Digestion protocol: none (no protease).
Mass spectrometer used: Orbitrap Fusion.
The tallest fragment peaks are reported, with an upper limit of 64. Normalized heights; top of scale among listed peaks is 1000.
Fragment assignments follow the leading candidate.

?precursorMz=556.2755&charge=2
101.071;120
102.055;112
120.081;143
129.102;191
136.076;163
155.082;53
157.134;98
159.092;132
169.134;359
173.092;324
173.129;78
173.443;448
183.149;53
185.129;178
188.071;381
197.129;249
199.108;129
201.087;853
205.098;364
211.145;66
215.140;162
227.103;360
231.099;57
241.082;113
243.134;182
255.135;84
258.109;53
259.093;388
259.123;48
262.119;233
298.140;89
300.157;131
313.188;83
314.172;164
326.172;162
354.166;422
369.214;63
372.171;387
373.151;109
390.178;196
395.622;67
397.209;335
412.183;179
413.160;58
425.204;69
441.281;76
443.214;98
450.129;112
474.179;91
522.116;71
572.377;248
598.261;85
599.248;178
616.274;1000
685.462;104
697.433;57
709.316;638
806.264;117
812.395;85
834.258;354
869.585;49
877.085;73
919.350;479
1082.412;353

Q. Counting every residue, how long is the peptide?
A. Residues: 10.

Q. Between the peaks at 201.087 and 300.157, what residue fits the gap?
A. The gap amounts to 99.070; the matching residue is valine (V) at residue mass 99.068.

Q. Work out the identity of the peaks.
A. 101.071 (Imm-Q); 102.055 (Imm-E); 159.092 (Imm-W); 173.092 (a2); 201.087 (b2); 205.098 (y1); 262.119 (y2); 300.157 (b3); 326.172 (EVP internal); 369.214 (a4); 373.151 (y3-NH3); 390.178 (y3); 397.209 (b4); 412.183 (PEQG internal); 598.261 (y5-H2O); 599.248 (y5-NH3); 616.274 (y5); 812.395 (y7)

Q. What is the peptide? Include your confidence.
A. AEVPVPEQGW [99%]

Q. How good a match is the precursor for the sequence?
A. Taking 556.2746 as the calculated m/z, the error equals +1.7 ppm.

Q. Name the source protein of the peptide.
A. Malonate--CoA ligase ACSF3, mitochondrial (ACSF3, Q4G176), residues 183 to 192.

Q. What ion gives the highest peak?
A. The signal at m/z 616.274 corresponds to y5, namely the last 5 residues (PEQGW), charge 1+.

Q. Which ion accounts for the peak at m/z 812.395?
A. m/z 812.395 = y7; the last 7 residues (PVPEQGW), charge 1+.